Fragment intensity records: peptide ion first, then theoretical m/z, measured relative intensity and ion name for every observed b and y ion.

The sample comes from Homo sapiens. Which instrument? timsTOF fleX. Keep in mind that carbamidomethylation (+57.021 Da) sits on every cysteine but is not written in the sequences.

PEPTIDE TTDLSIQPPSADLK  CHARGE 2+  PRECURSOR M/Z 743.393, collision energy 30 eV
[318.130 40] (b(3)+)
[431.214 32] (b(4)+)
[518.246 47] (b(5)+)
[630.346 45] (y(6)+)
[631.330 9] (b(6)+)
[727.398 100] (y(7)+)
[759.388 23] (b(7)+)
[855.457 33] (y(8)+)
[856.441 36] (b(8)+)
[968.541 24] (y(9)+)
[1055.573 14] (y(10)+)
[1111.563 24] (b(11)+)
[1168.657 12] (y(11)+)
[1283.684 24] (y(12)+)

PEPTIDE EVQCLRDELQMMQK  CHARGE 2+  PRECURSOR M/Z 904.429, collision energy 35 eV
[630.292 100] (b(5)+)
[665.311 77] (y(5)+)
[907.438 44] (y(7)+)
[1030.462 48] (b(8)+)
[1143.546 16] (b(9)+)
[1271.605 81] (b(10)+)
[1533.686 60] (b(12)+)

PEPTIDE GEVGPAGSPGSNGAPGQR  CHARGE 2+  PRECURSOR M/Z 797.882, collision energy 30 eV
[457.252 50] (y(4)+)
[511.251 100] (b(6)+)
[528.289 49] (y(5)+)
[568.273 86] (b(7)+)
[585.310 44] (y(6)+)
[655.305 73] (b(8)+)
[809.379 55] (b(10)+)
[940.460 65] (y(10)+)
[1027.492 34] (y(11)+)
[1084.513 9] (y(12)+)
[1138.512 9] (b(14)+)
[1309.624 20] (y(15)+)

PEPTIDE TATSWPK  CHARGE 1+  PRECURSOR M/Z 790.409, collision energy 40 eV
[244.166 100] (y(2)+)
[361.172 84] (b(4)+)
[430.245 96] (y(3)+)
[517.277 53] (y(4)+)
[547.251 57] (b(5)+)
[618.325 66] (y(5)+)

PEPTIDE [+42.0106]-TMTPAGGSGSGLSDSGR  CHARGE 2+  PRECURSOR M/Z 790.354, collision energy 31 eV
[473.206 66] (b(4)+)
[634.315 82] (y(6)+)
[835.390 50] (y(9)+)
[922.422 100] (y(10)+)
[1107.503 12] (y(13)+)
[1146.510 63] (b(13)+)

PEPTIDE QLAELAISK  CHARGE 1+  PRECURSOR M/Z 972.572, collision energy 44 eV
[418.266 100] (y(4)+)
[555.314 76] (b(5)+)
[626.351 89] (b(6)+)
[660.393 48] (y(6)+)
[739.435 51] (b(7)+)

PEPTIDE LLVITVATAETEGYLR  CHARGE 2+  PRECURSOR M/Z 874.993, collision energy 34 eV
[227.175 81] (b(2)+)
[326.244 63] (b(3)+)
[439.328 51] (b(4)+)
[451.266 62] (y(3)+)
[508.288 40] (y(4)+)
[540.376 98] (b(5)+)
[637.330 62] (y(5)+)
[639.444 51] (b(6)+)
[710.481 56] (b(7)+)
[738.378 100] (y(6)+)
[811.529 22] (b(8)+)
[867.421 49] (y(7)+)
[882.566 79] (b(9)+)
[938.458 86] (y(8)+)
[1011.608 32] (b(10)+)
[1039.505 76] (y(9)+)
[1110.543 79] (y(10)+)
[1209.611 44] (y(11)+)
[1310.659 9] (y(12)+)
[1423.743 21] (y(13)+)

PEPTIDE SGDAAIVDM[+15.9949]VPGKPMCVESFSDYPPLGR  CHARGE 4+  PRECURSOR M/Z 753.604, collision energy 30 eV
[270.169 100] (y(5)++)
[351.700 75] (y(6)++)
[402.162 62] (b(5)+)
[442.277 49] (y(4)+)
[515.246 40] (b(6)+)
[539.330 76] (y(5)+)
[614.314 68] (b(7)+)
[702.393 71] (y(6)+)
[729.341 18] (b(8)+)
[817.420 49] (y(7)+)
[823.373 65] (b(16)++)
[876.377 16] (b(9)+)
[904.452 54] (y(8)+)
[941.945 96] (y(16)++)
[975.445 48] (b(10)+)
[1142.034 42] (y(20)++)
[1155.508 34] (b(22)++)
[1237.040 46] (b(23)++)
[1257.614 48] (b(13)+)

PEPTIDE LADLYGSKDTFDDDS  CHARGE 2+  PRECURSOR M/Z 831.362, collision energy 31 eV
[300.155 100] (b(3)+)
[576.303 75] (b(5)+)
[963.478 81] (b(9)+)
[1029.401 80] (y(9)+)
[1086.422 36] (y(10)+)
[1249.485 35] (y(11)+)